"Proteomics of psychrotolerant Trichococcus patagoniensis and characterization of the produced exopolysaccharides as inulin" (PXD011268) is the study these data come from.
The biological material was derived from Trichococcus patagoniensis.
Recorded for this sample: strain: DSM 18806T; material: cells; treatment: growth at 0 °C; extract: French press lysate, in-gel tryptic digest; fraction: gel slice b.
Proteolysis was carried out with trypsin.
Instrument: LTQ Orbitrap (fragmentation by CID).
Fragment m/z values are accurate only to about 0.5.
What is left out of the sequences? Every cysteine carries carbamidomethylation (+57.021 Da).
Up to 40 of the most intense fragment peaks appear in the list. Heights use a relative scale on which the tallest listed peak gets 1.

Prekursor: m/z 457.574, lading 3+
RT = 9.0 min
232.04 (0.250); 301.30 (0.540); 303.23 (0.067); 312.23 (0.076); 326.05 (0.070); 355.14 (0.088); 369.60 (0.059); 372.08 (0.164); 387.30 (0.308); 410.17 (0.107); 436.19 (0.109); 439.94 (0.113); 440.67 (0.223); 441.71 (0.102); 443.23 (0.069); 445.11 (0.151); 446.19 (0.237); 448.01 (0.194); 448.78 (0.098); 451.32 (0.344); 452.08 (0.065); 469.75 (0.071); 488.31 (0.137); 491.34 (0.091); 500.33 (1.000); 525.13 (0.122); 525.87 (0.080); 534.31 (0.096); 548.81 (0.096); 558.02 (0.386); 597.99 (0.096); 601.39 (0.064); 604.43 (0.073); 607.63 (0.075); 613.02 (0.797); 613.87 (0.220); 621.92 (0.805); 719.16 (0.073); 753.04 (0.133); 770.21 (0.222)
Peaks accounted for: y5++ at 301.30; b3-NH3 at 355.14; b3 at 372.08; y7++ at 387.30; y4 at 488.31; y9-H2O++ at 491.34; y9++ at 500.33; b10++ or y10-H2O++ at 548.81; y10++ at 558.02; y5 at 601.39; b11++ at 613.02; y11++ at 621.92; b7 at 770.21
Ranked matches:
* KQDPEGDLGRQK (99%)
Elemental formula: C56H95N19O21; Theoretical neutral mass: 1369.6950 Da; Cleavages seen: 7 of 11; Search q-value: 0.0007; Measured neutral mass: 1369.700 Da; Order not fixed by the main ion series: P4-E5, G6-D7, G9-Q11